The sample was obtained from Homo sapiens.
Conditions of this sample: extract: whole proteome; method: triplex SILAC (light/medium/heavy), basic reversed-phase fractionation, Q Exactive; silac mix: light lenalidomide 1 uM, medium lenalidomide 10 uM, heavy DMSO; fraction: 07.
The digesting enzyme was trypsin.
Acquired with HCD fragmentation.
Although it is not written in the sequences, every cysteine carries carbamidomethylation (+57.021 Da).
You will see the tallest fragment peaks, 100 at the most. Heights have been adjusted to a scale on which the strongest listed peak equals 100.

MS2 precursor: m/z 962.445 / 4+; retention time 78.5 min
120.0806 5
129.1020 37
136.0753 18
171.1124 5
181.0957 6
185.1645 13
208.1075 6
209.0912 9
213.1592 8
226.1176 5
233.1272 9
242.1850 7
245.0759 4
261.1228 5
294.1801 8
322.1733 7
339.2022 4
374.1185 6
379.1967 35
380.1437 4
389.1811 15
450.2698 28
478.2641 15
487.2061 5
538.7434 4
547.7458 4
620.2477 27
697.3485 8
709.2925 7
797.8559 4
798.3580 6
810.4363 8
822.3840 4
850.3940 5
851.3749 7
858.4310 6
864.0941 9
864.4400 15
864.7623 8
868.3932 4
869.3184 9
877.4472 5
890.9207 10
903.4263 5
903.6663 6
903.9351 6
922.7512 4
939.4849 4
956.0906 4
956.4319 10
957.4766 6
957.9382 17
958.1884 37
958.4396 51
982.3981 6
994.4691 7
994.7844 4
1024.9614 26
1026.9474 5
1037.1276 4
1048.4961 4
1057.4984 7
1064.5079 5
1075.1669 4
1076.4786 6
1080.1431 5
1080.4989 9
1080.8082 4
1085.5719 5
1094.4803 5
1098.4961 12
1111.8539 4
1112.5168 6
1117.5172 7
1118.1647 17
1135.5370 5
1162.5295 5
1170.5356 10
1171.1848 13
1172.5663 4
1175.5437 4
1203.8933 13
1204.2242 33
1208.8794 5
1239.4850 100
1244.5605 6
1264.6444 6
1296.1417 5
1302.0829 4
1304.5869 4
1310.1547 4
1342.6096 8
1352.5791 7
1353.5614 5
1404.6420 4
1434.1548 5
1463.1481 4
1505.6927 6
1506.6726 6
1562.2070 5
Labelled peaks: Imm-F = 120.08, Imm-Y = 136.08, internal IG = 171.11, b2-H2O+ = 208.11, b2-NH3+ = 209.09, b2+ = 226.12, internal KI = 242.19, internal DE = 245.08, b3-NH3+ = 322.17, b3+ = 339.20, internal DEE = 374.12, b4-NH3+ = 379.20, internal TYD = 380.14, b5-NH3+ = 478.26, y10++ = 620.25, internal PLEDNK = 697.35, y6+ = 709.29, y13++ = 797.86, y13++ isotope = 798.36, b8-H2O+ = 850.39, b8-NH3+ = 851.37, b8+ = 868.39, y7+ = 869.32, b15-H2O++ = 890.92, y23+++ = 956.09, y23+++ isotope = 956.43, prec-H2O++++ = 957.94, prec-NH3++++ = 958.19, prec-NH3++++ isotope = 958.44, y8+ = 982.40, y17++ = 1024.96, b10-H2O+ = 1064.51, y18++ = 1098.50, y27+++ = 1118.16, y19++ = 1162.53, b20-NH3++ = 1175.54, y10+ = 1239.49, b22-NH3++ = 1296.14, b12-H2O+ = 1342.61, y11+ = 1352.58, b13-H2O+ = 1505.69, b13-NH3+ = 1506.67
Possible sequences:
1. QPIGVDEEITYDYKFPLEDNKIPCLCGTESCR	probable, 90%
Modifications: only the fixed ones
Molecular formula: C166H256N42O57S3
Theoretical neutral mass: 3845.7587 Da
Measured neutral mass: 3845.751 Da